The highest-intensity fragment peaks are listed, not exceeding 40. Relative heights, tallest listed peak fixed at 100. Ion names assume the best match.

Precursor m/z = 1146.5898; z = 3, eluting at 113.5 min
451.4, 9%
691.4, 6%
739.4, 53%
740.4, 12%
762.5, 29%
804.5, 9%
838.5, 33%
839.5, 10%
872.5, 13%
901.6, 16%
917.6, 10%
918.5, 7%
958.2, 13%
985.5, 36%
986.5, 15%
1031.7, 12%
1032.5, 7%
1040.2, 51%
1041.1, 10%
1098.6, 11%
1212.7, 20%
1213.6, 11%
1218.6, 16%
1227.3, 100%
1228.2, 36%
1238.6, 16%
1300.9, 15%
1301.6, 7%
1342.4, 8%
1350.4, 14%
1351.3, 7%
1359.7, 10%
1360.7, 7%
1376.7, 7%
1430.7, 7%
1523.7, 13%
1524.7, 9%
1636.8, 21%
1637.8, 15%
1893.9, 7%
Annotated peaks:
m/z 451.4: y1 +K(+304.21)
m/z 739.4: y3 +C(+57.02)Q
m/z 838.5: y4 +V
m/z 985.5: y5 +F
m/z 1098.6: y6 +L
m/z 1212.7: y7 +N
m/z 1359.7: y8 +F
m/z 1430.7: y9 +A
m/z 901.6: y13^2
m/z 958.2: y14^2 +L
m/z 1031.7: y15^2 +F
m/z 691.4: b4
m/z 804.5: b5 +I
m/z 917.6: b6 +L
m/z 1032.5: b7 +D
m/z 1376.7: b10 +DDN
m/z 762.5: b11^2 +F
m/z 1636.8: b12 +L
m/z 1893.9: b15 +GAE
m/z 1040.2: b17^2 +NA
m/z 1227.3: b20^2 +FNL
m/z 1300.9: b21^2 +F
m/z 1350.4: b22^2 +V
m/z 1218.6: b20-H2O^2 or b20-NH3^2
m/z 1523.7: b11 or y24^2
m/z 740.4: y3 13C
m/z 839.5: y4 13C
m/z 918.5: b6 13C
m/z 986.5: y5 13C
m/z 1213.6: y7 13C
m/z 1360.7: y8 13C
m/z 1637.8: b12 13C
Possible sequences:
1. (+304.21)-SAVEILDDDNFLGAENAFNLFVC(+57.02)QK(+304.21) | very strong
Mods: a TMTpro tag on the N-terminus, carbamidomethylation on C23 and a TMTpro tag on K25
Formula: C141[13C]14H239N33[15N]4O48S
Theoretical neutral mass: 3436.7470 Da
Mass error: +0.2 ppm
Explained intensity: 85%
Bond coverage: 16 of 24
Precursor neutral mass: 3436.748 Da
Specificity: one end was not made by the enzyme
Residues the ladder does not order: S1-E4, D8-N10, G13-E15, C23-Q24

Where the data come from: Organism(s): Homo sapiens. The sample: material: retina (macular punch inferior to fovea); mixed in multiplex: post-mortem interval 12 h and 18 h, 7 donors; fraction: high pH fraction 30% acetonitrile. Proteins were digested with trypsin. The measurements used Orbitrap Eclipse as the mass spectrometer and CID for fragmentation. Fragment tolerance: 0.5 m/z.